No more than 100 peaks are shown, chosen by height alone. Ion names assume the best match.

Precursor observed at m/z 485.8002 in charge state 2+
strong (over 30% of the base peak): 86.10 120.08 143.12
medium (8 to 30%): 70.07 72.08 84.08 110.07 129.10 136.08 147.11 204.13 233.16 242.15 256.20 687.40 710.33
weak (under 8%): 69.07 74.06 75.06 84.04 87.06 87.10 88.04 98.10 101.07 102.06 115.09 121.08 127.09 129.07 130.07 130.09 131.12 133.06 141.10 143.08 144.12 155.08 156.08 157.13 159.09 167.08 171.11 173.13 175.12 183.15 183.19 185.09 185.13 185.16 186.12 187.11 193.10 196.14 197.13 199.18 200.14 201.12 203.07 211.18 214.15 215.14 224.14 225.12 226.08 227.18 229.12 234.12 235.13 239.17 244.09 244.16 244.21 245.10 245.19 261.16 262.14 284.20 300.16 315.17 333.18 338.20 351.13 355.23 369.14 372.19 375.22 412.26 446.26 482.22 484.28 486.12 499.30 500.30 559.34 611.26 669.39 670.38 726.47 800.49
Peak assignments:
84.04 E-H2O immonium
84.08 K-NH3 immonium
86.10 L/I immonium
87.10 L/I immonium M+1
101.07 Q immonium
102.06 E immonium
129.10 y1-H2O
130.09 y1-NH3
143.12 a1
144.12 a1 M+1
147.11 y1
171.11 b1
186.12 y2-H2O
187.11 y2-NH3
199.18 internal LI-CO
204.13 y2
214.15 internal IQ-CO
227.18 internal LI
242.15 internal IQ
256.20 a2
284.20 b2
300.16 internal IEG
315.17 y3-H2O
333.18 y3
355.23 internal IQL
412.26 b3
446.26 y4
484.28 internal QLIE
559.34 y5
669.39 y6-H2O
670.38 y6-NH3
687.40 y6
800.49 y7
Interpretation: [Carbamidomethyl]-IIQLIEGK (prob. 0.90)
PTMs: carbamidomethylation on the N-terminus | Molecular formula: C44H79N11O13 | Mass error: -0.0 ppm | Explained intensity: 56% | Backbone bonds with an ion: 7 of 7 | Protein: 3'(2'),5'-bisphosphate nucleotidase 1 (Bpnt1, Q9Z0S1)

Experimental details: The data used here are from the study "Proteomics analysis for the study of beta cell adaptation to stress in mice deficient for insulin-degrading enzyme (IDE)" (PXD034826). Taxonomy: Mus musculus. Experimental condition: strain: NOD; material: pancreatic islets. Digestion protease: trypsin. For these measurements the instrument was timsTOF. Fragment peaks have been charge-reduced to 1+ wherever their charge could be determined.